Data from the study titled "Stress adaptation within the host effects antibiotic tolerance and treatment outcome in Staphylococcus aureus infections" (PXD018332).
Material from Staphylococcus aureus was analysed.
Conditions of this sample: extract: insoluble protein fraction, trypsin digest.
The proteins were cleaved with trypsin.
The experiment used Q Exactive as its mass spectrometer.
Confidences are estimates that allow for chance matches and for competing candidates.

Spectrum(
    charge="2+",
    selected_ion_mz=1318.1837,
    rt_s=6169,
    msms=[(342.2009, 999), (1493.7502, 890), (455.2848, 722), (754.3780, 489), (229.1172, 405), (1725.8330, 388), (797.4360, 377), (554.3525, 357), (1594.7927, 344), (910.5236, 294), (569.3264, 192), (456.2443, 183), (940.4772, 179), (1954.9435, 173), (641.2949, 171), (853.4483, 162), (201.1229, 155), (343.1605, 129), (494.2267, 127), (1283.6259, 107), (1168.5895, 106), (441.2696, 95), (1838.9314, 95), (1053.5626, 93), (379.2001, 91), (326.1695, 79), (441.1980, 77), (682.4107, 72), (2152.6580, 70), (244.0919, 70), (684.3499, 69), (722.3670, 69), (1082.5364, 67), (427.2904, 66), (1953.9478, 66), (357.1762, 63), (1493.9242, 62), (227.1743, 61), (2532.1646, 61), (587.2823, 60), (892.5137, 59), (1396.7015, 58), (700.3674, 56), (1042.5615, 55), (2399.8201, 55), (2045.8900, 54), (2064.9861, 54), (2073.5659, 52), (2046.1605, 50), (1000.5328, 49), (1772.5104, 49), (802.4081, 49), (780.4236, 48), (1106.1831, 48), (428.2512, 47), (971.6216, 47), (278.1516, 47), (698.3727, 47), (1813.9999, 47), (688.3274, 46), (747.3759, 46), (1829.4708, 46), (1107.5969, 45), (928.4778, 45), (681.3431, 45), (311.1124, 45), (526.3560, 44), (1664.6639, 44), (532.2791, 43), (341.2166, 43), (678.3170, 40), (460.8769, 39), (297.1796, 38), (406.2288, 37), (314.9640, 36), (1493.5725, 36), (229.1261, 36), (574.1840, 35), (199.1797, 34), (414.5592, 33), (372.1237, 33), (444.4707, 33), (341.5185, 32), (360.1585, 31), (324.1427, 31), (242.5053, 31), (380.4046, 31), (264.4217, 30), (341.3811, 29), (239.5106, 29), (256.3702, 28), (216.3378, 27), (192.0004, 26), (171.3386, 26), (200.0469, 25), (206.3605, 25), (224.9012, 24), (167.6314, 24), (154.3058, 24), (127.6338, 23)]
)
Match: DILIVQDIMTPLDDLSVLFDTMK
P(correct): 99%
Calculated monoisotopic mass: 2634.3536 Da
Share of listed intensity explained: 74%
Bonds covered: 20 of 22
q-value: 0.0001
Neutral mass: 2634.353 Da
Peak labels: 342.2009 is b3, 1493.7502 is y13, 455.2848 is b4, 754.3780 is y6, 229.1172 is b2, 1725.8330 is y15, 797.4360 is b7, 554.3525 is b5, 1594.7927 is y14, 910.5236 is b8, 456.2443 is internal-IVQD, 940.4772 is y8, 641.2949 is y5, 853.4483 is y7, 201.1229 is a2, 343.1605 is internal-VQD, 494.2267 is y4, 1283.6259 is y11, 1168.5895 is y10, 1838.9314 is y16, 1053.5626 is y9, 379.2001 is y3, 326.1695 is internal-PLD, 441.1980 is internal-PLDD, 682.4107 is b6, 244.0919 is internal-QD, 1082.5364 is y19-NH3²⁺, 427.2904 is a4, 1953.9478 is y17, 357.1762 is internal-QDI, 227.1743 is internal-IL, 892.5137 is b8-H2O, 1396.7015 is y12, 2064.9861 is y18-NH3, 278.1516 is y2, 747.3759 is y13²⁺, 526.3560 is a5, 341.2166 is internal-IVQ, 199.1797 is internal-IL-CO, 360.1585 is internal-DIM